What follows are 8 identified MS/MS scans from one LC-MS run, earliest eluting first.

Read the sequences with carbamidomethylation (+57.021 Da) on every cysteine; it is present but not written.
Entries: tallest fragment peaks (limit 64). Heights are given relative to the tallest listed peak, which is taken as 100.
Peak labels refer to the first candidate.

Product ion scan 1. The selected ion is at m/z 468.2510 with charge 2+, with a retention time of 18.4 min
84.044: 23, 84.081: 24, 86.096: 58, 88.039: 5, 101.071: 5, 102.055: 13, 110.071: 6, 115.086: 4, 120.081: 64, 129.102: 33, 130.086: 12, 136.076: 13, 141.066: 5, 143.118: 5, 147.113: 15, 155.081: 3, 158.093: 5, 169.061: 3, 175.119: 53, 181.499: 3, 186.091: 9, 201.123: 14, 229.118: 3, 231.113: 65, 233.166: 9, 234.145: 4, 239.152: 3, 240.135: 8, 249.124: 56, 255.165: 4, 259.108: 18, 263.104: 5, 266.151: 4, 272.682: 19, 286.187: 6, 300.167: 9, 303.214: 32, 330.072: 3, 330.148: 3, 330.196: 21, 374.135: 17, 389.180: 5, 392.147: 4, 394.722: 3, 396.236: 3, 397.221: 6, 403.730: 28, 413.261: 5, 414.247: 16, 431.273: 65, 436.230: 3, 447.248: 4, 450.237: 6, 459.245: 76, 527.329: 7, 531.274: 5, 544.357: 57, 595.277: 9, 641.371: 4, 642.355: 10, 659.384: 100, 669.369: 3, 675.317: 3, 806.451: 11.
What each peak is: 175.12 -> y1+ +R; 303.21 -> y2+ +K; 431.27 -> y3+ +Q; 544.36 -> y4+ +L; 272.68 -> y4++; 659.38 -> y5+ +D; 330.20 -> y5++; 806.45 -> y6+ +F; 403.73 -> y6++; 392.15 -> b3+ +EFD; 158.09 -> y1-NH3+; 286.19 -> y2-NH3+; 413.26 -> y3-H2O+; 414.25 -> y3-NH3+; 527.33 -> y4-NH3+; 641.37 -> y5-H2O+; 642.36 -> y5-NH3+; 394.72 -> y6-H2O++; 259.11 -> b2-H2O+; 374.14 -> b3-H2O+; 102.06 -> a1+; 249.12 -> a2+; 459.25 -> precursor-H2O++; 201.12 -> int. DL-CO; 229.12 -> int. DL; 263.10 -> int. FD; 84.04 -> Imm-E-H2O; 84.08 -> Imm-K-NH3; 86.10 -> Imm-L/I; 88.04 -> Imm-D; 101.07 -> Imm-Q; 120.08 -> Imm-F
Proposed peptide: EFDLQKR
Confidence in the match: near certain

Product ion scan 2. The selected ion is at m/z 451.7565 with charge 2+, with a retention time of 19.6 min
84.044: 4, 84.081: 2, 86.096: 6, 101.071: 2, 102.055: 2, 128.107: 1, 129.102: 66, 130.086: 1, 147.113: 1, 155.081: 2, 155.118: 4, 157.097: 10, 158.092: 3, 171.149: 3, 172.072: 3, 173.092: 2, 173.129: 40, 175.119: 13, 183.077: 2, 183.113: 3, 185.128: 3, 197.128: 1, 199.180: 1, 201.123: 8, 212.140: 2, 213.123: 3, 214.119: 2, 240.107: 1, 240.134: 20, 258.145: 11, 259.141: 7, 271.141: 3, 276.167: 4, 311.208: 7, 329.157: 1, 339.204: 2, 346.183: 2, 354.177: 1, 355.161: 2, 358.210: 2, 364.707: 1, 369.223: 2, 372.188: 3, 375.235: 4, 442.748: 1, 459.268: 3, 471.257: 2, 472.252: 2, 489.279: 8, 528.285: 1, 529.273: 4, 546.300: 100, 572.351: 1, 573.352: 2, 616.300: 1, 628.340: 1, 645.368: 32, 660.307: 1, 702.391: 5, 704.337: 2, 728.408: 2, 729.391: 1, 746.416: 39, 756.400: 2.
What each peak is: 175.12 -> y1+ +R; 276.17 -> y2+ +T; 375.24 -> y3+ +V; 489.28 -> y4+ +N; 546.30 -> y5+ +G; 645.37 -> y6+ +V; 746.42 -> y7+ +T; 157.10 -> b2+ +GV; 258.15 -> b3+ +T; 158.09 -> y1-NH3+; 259.14 -> y2-NH3+; 358.21 -> y3-NH3+; 472.25 -> y4-NH3+; 529.27 -> y5-NH3+; 628.34 -> y6-NH3+; 729.39 -> y7-NH3+; 364.71 -> y7-H2O++; 240.13 -> b3-H2O+; 339.20 -> b4-H2O+; 129.10 -> a2+; 442.75 -> precursor-H2O++; 172.07 -> int. GN; 173.13 -> int. VT-CO; 183.11 -> int. VT-H2O; 201.12 -> int. VT; 214.12 -> int. NV; 271.14 -> int. VGN; 372.19 -> int. TVGN
Proposed peptide: GVTVGNVTR
Confidence in the match: near certain

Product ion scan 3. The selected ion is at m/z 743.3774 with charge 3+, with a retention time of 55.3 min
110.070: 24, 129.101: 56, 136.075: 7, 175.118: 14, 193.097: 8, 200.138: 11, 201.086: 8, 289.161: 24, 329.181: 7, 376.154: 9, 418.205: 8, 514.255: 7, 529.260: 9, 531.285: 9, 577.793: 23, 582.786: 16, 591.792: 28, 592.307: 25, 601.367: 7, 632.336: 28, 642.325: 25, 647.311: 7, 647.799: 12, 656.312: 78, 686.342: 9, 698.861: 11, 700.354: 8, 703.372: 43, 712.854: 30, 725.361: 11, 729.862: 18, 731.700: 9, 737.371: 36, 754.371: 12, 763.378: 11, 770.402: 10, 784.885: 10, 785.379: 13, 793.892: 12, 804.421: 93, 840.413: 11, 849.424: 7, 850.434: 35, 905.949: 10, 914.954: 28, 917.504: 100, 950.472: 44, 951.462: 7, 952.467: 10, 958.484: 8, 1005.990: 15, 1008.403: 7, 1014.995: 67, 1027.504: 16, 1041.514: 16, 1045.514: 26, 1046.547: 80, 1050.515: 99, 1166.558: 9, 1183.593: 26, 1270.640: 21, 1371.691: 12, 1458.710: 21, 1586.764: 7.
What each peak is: 175.12 -> y1+ +R; 289.16 -> y2+ +N; 418.21 -> y3+ +E; 531.29 -> y4+ +L; 632.34 -> y5+ +T; 703.37 -> y6+ +A; 804.42 -> y7+ +T; 917.50 -> y8+ +L; 1046.55 -> y9+ +E; 592.31 -> y10++ +H; 1270.64 -> y11+ +S; 1371.69 -> y12+ +T; 686.34 -> y12++; 1458.71 -> y13+ +S; 729.86 -> y13++; 1586.76 -> y14+ +Q; 793.89 -> y14++; 850.43 -> y15++ +L; 914.95 -> y16++ +E; 950.47 -> y17++ +A; 1015.00 -> y18++ +E; 1050.52 -> y19++ +A; 200.14 -> b2+ +KA; 329.18 -> b3+ +E; 529.26 -> b5+ +AE; 770.40 -> b7+ +LQ; 958.48 -> b9+ +ST; 1045.51 -> b10+ +S; 591.79 -> b11++ +H; 656.31 -> b12++ +E; 712.85 -> b13++ +L; 763.38 -> b14++ +T; 849.42 -> b16++ +AT; 1027.50 -> b19++ +LEN; 784.89 -> y14-H2O++; 785.38 -> y14-NH3++; 1005.99 -> y18-H2O++; 1041.51 -> y19-H2O++; 840.41 -> b8-NH3+; 582.79 -> b11-H2O++; 647.31 -> b12-H2O++; 647.80 -> b12-NH3++; 754.37 -> b14-H2O++; 737.37 -> precursor-H2O+++; 201.09 -> int. AE; 110.07 -> Imm-H
Proposed peptide: KAEAELQSTSHELTATLENR
Confidence in the match: near certain

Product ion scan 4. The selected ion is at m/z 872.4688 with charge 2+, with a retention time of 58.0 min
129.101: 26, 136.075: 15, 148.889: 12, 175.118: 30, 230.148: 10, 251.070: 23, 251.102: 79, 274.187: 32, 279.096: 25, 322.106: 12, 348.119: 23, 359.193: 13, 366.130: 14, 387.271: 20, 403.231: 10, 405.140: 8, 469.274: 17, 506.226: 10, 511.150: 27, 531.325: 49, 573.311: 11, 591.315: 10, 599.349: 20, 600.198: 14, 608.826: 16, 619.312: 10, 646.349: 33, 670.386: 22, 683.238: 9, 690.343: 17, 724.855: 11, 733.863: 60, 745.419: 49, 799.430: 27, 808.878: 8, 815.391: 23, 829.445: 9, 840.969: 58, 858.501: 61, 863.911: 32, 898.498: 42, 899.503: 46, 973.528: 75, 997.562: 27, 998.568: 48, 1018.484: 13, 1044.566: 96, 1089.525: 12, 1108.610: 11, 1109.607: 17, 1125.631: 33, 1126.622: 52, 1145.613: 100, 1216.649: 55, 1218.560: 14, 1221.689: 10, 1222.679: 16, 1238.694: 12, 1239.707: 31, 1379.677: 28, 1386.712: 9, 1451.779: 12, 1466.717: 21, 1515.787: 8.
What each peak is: 175.12 -> y1+ +R; 274.19 -> y2+ +V; 387.27 -> y3+ +I; 599.35 -> y5+ +PD; 670.39 -> y6+ +A; 799.43 -> y7+ +E; 898.50 -> y8+ +V; 997.56 -> y9+ +V; 1125.63 -> y10+ +Q; 1238.69 -> y11+ +I; 230.15 -> b2+ +TK; 359.19 -> b3+ +E; 506.23 -> b4+ +M[Oxidation]; 619.31 -> b5+ +I; 1108.61 -> y10-NH3+; 1221.69 -> y11-NH3+; 591.32 -> a5+; 899.50 -> y8+ iso1
Proposed peptide: TKEM[Oxidation]IQVVEAPDIVR
Confidence in the match: near certain

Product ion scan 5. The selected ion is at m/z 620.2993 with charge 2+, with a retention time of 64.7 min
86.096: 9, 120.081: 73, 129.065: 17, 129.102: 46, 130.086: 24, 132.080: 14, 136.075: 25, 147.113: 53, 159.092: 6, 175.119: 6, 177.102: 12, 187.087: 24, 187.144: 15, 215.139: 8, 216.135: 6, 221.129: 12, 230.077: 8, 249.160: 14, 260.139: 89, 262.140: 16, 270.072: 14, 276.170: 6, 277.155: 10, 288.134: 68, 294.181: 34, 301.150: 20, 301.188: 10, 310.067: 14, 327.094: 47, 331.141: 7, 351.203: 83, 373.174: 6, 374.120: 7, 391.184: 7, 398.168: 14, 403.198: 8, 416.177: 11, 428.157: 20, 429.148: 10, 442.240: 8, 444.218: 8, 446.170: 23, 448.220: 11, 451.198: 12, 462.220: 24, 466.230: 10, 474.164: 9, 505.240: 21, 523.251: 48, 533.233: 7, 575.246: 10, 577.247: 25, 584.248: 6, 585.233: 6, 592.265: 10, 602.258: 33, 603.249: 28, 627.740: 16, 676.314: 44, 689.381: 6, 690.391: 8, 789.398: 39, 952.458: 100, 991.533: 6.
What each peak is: 147.11 -> y1+ +K; 262.14 -> y2+ +D; 391.18 -> y3+ +E; 462.22 -> y4+ +A; 577.25 -> y5+ +D; 676.31 -> y6+ +V; 789.40 -> y7+ +I; 952.46 -> y8+ +Y; 288.13 -> b2+ +TW; 451.20 -> b3+ +Y; 129.10 -> y1-H2O+; 130.09 -> y1-NH3+; 373.17 -> y3-H2O+; 260.14 -> a2+; 86.10 -> Imm-L/I; 136.08 -> Imm-Y; 159.09 -> Imm-W
Proposed peptide: TWYIVDAEDK
Confidence in the match: near certain

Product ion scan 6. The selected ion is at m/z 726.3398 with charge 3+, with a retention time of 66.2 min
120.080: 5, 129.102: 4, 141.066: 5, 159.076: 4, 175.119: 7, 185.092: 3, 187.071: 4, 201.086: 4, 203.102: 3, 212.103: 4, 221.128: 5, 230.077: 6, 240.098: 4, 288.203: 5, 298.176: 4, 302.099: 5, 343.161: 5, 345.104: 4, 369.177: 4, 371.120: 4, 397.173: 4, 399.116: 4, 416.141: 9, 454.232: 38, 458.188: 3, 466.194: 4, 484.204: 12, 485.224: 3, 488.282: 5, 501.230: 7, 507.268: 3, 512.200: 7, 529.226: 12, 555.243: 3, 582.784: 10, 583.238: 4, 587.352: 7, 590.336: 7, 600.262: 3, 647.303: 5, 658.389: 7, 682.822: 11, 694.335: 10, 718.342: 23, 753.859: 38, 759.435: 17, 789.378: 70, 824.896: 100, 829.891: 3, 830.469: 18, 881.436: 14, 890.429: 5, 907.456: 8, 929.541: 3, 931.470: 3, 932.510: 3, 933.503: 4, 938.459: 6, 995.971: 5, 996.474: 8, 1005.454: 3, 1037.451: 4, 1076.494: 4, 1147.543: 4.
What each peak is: 175.12 -> y1+ +R; 694.34 -> y5+; 907.46 -> y7+ +GR; 454.23 -> y7++; 582.78 -> y10++ +AAD; 647.30 -> y11++ +E; 682.82 -> y12++ +A; 718.34 -> y13++ +A; 753.86 -> y14++ +A; 789.38 -> y15++ +A; 824.90 -> y16++ +A; 881.44 -> y17++ +L; 938.46 -> y18++ +N; 995.97 -> y19++ +D; 187.07 -> b2+ +AD; 302.10 -> b3+ +D; 416.14 -> b4+ +N; 529.23 -> b5+ +L; 600.26 -> b6+ +A; 890.43 -> y7-NH3+; 1005.45 -> y8-NH3+; 1076.49 -> y9-NH3+; 399.12 -> b4-NH3+; 512.20 -> b5-NH3+; 583.24 -> b6-NH3+; 159.08 -> a2+; 501.23 -> a5+; 201.09 -> int. AE; 230.08 -> int. DN; 343.16 -> int. DNL; 345.10 -> int. DDN; 458.19 -> int. DDNL; 996.47 -> y19++ iso1
Proposed peptide: ADDNLAAAAAEAADGRPVYCR
Confidence in the match: near certain
Probably mixed in: TTITM[Oxidation]DKNDPNVATAVAELR [z=3] - 203.10 -> b2+; 288.20 -> y2+; 488.28 -> y4+; 587.35 -> y5+; 658.39 -> y6+; 759.44 -> y7+; 830.47 -> y8+; 929.54 -> y9+

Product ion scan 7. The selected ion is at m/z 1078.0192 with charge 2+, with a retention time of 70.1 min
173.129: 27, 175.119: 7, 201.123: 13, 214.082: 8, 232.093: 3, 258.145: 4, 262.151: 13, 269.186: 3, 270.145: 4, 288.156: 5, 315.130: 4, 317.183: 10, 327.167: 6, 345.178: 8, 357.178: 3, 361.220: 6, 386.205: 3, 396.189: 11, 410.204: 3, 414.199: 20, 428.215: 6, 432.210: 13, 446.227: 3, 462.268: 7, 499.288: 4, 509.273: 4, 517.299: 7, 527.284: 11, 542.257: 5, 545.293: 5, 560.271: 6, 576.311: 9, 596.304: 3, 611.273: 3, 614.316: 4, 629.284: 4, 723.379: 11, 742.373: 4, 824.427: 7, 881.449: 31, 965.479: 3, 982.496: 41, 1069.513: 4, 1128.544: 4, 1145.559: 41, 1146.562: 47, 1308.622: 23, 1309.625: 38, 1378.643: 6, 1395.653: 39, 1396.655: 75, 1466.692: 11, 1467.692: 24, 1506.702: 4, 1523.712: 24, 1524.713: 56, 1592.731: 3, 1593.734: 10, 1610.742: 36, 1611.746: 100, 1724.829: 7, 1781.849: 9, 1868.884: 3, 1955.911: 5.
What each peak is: 175.12 -> y1+ +R; 262.15 -> y2+ +S; 361.22 -> y3+ +V; 462.27 -> y4+ +T; 576.31 -> y5+ +N; 723.38 -> y6+ +F; 824.43 -> y7+ +T; 881.45 -> y8+ +G; 982.50 -> y9+ +T; 1145.56 -> y10+ +Y; 1308.62 -> y11+ +Y; 1395.65 -> y12+ +S; 1466.69 -> y13+ +A; 1523.71 -> y14+ +G; 1610.74 -> y15+ +S; 201.12 -> b2+ +TV; 288.16 -> b3+ +S; 432.21 -> b5+ +SG; 545.29 -> b6+ +I; 1592.73 -> y15-H2O+; 270.15 -> b3-H2O+; 357.18 -> b4-H2O+; 414.20 -> b5-H2O+; 527.28 -> b6-H2O+; 614.32 -> b7-H2O+; 742.37 -> b9-H2O+; 173.13 -> a2+; 517.30 -> a6+; 1069.51 -> precursor-NH3++; 214.08 -> int. SSG-H2O; 232.09 -> int. SSG; 258.15 -> int. SGI; 345.18 -> int. SSGI; 1146.56 -> y10+ iso1
Proposed peptide: TVSSGISGASYYTGTFNTVSR
Confidence in the match: near certain

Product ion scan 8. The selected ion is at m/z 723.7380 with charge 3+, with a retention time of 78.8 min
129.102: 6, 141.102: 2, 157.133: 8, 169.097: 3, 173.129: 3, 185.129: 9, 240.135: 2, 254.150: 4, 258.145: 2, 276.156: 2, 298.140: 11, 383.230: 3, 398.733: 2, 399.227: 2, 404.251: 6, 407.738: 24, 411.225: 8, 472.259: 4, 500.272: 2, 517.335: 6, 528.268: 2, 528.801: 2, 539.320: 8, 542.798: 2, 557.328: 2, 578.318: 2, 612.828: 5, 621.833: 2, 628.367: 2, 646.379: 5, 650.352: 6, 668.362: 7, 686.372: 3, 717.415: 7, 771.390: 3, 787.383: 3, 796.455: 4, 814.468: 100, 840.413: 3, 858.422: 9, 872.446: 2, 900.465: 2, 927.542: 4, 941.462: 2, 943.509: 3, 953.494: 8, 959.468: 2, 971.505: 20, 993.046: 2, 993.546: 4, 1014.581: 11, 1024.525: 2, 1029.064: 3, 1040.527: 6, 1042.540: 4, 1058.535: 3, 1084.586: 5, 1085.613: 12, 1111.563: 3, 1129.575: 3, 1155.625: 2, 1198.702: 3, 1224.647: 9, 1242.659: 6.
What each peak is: 276.16 -> y2+ +EK; 404.25 -> y3+ +K; 517.34 -> y4+ +L; 646.38 -> y5+ +E; 717.42 -> y6+ +A; 814.47 -> y7+ +P; 407.74 -> y7++; 1014.58 -> y9+ +SI; 1085.61 -> y10+ +A; 1198.70 -> y11+ +L; 943.51 -> y17++; 993.05 -> y18++ +V; 185.13 -> b2+ +IA; 399.23 -> b4+ +VD; 528.27 -> b5+ +E; 771.39 -> b7+ +KD; 858.42 -> b8+ +S; 971.51 -> b9+ +I; 1084.59 -> b10+ +L; 542.80 -> b10++; 1155.63 -> b11+ +A; 578.32 -> b11++; 1242.66 -> b12+ +S; 621.83 -> b12++; 129.10 -> y1-H2O+; 258.15 -> y2-H2O+; 628.37 -> y5-H2O+; 796.46 -> y7-H2O+; 398.73 -> y7-H2O++; 840.41 -> b8-H2O+; 953.49 -> b9-H2O+; 1224.65 -> b12-H2O+; 612.83 -> b12-H2O++; 157.13 -> a2+; 500.27 -> a5+; 141.10 -> int. PA-CO; 169.10 -> int. PA; 298.14 -> int. PAE; 411.23 -> int. IPAE; 539.32 -> int. PAELK; 668.36 -> int. PAELKE; 993.55 -> y18++ iso1
Proposed peptide: IAVDEKDSILASIPAELKEK
Confidence in the match: near certain

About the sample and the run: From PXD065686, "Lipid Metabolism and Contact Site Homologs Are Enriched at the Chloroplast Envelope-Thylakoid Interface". Sample source (organism): Lathyrus oleraceus. The sample: material: chloroplast membrane fraction; extract: sucrose gradient membrane fraction, in-gel tryptic digest. The proteins underwent trypsin digestion. For these measurements the instrument was Orbitrap Eclipse.